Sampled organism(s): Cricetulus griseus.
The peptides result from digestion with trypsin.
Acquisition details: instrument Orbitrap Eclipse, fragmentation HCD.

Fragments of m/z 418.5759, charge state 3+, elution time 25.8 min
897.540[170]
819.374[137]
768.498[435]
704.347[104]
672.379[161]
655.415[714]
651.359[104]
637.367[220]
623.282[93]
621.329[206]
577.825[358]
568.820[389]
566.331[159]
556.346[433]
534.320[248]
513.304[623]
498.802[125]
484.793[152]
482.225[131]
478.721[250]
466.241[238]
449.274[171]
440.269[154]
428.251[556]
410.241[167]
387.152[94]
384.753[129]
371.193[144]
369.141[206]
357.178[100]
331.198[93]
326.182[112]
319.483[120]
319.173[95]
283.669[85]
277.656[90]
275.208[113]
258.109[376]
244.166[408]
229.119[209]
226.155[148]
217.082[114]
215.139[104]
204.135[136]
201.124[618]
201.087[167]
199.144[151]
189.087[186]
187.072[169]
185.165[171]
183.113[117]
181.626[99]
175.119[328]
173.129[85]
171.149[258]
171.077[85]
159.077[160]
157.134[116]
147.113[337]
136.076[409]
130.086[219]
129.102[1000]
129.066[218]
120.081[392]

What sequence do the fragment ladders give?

The neutral mass calculated from the precursor m/z 418.5759 and charge 3+ is 1252.706 Da.

Start at 19.018 (water plus a proton) and follow the y series from the C-terminus:
y1 147.113: +128.095 = K
y2 244.166: +97.053 = P
y3 331.198: +87.032 = S
y4 428.251: +97.053 = P
y5 556.346: +128.095 = K
y6 655.415: +99.069 = V
y7 768.498: +113.083 = L/I
y8 897.540: +129.042 = E
What remains between the final y ion and the whole peptide (MH+)? 356.17 = an open gap

b ions read from the N-terminal end; the starting point is a proton (1.007):
b2 229.119: +228.112 = perhaps D + L/I, or E + V, or M + P (order unknown)
b? 357.178: +128.059 = perhaps Q, or A + G (order unknown)

These singly charged ions give only part of the sequence: [228.112 Da][128.059 Da]ELVKPSPK. I and L are not distinguished.

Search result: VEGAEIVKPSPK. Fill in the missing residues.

228.112 Da is VE, whose residues add up to 228.111.
128.059 Da is GA, whose residues add up to 128.059.
Whole peptide: calculated 1252.703 Da, measured 1252.706.

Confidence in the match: secure, 99%
Labelled peaks: 129.066: GA internal, 129.102: y1-H2O, 130.086: y1-NH3, 147.113: y1, 159.077: EG-CO internal, 187.072: EG internal, 201.087: AE internal, 201.124: a2, 226.155: y2-H2O, 229.119: b2, 244.166: y2, 258.109: EGA internal, 331.198: y3, 357.178: b4, 371.193: GAEI internal, 384.753: y7²⁺, 387.152: EGAE internal, 410.241: y4-H2O, 428.251: y4, 440.269: y8-H2O²⁺, 449.274: y8²⁺, 484.793: y9²⁺, 513.304: y10²⁺, 556.346: y5, 568.820: y11-H2O²⁺, 577.825: y11²⁺, 655.415: y6, 768.498: y7, 897.540: y8